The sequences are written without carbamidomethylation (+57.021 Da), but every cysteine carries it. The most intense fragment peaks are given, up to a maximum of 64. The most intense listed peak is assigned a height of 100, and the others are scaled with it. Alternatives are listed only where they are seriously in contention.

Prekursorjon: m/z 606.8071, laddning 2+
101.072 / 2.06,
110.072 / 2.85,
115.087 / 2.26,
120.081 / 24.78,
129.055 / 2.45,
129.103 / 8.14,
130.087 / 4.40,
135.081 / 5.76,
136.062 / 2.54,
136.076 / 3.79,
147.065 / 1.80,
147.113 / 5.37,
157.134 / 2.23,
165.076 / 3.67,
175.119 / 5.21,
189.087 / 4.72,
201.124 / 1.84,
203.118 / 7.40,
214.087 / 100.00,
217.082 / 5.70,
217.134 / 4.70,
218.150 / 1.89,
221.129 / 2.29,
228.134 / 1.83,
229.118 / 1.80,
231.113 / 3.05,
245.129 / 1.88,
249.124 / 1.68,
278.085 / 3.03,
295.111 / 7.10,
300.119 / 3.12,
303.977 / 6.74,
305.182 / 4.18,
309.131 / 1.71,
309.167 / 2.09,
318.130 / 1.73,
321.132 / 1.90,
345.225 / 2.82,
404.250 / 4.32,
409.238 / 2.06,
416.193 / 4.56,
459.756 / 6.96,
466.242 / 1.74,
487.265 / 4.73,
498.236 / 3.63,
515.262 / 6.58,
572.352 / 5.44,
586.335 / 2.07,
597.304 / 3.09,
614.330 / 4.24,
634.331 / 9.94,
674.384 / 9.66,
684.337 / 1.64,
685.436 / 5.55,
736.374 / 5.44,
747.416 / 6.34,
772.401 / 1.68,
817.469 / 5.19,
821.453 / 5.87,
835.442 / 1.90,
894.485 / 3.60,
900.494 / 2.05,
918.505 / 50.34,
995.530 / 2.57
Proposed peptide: FM(ox)PFGNVVSAK
Confidence: near certain
Other possibilities: none
Modified residues: oxidation on M2
Mass error: -1.0 ppm
Bond coverage: 7 of 10
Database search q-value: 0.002
Protein match: CUGBP Elav-like family member 1 (Celf1, P28659)
Residues whose order the peaks leave open: F1-M2, G5-V7
Annotation: 147.11 -> y1; 218.15 -> y2; 305.18 -> y3; 404.25 -> y4; 674.38 -> y7; 821.45 -> y8; 918.51 -> y9; 459.76 -> y9^2+; 295.11 -> b2; 129.10 -> y1-H2O; 130.09 -> y1-NH3; 201.12 -> y2-NH3; 900.49 -> y9-H2O; 231.11 -> b2-CH4SO; 416.19 -> PFGN internal; 515.26 -> PFGNV internal; 614.33 -> PFGNVV internal; 120.08 -> imm F

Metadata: Material from Mus musculus was analysed. Recorded for this sample: material: brain hemisphere dissociated cells; genotype: wild type (R6/2 littermate); treatment: UV cross-linked (254 nm); extract: oligo(dT) pull-down of RNA-bound peptides; method: Q Exactive HF, C18 nanoLC, DDA. The peptides result from digestion with trypsin. Ion dissociation was performed by HCD.